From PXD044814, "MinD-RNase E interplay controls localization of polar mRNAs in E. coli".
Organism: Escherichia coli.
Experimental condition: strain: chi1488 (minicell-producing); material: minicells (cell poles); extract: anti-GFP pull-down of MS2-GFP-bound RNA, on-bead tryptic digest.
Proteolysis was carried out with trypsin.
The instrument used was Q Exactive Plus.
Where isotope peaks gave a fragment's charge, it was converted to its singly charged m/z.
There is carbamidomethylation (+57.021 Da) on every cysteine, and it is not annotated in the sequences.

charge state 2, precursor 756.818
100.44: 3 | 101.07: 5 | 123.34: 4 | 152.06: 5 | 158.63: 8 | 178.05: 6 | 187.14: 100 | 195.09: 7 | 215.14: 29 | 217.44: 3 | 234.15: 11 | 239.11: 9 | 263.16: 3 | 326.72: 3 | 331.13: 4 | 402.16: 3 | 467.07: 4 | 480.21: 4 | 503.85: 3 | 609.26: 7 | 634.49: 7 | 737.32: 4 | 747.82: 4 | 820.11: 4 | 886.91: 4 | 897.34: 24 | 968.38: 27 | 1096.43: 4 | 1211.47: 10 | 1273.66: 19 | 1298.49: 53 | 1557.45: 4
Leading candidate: TLSDQACQEMDSK
Estimated probability: 99%
Elemental formula: C58H97N17O26S2 | Calculated mass: 1511.6232 Da | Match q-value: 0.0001 | Taxon: Escherichia coli | Precursor neutral mass: 1511.621 Da
Explained peaks:
101.07 imm Q
187.14 a2
215.14 b2
234.15 y2
331.13 int SDQ
402.16 int SDQA
480.21 y4
609.26 y5
737.32 y6
747.82 precursor-H2O^2
897.34 y7
968.38 y8
1096.43 y9
1211.47 y10
1298.49 y11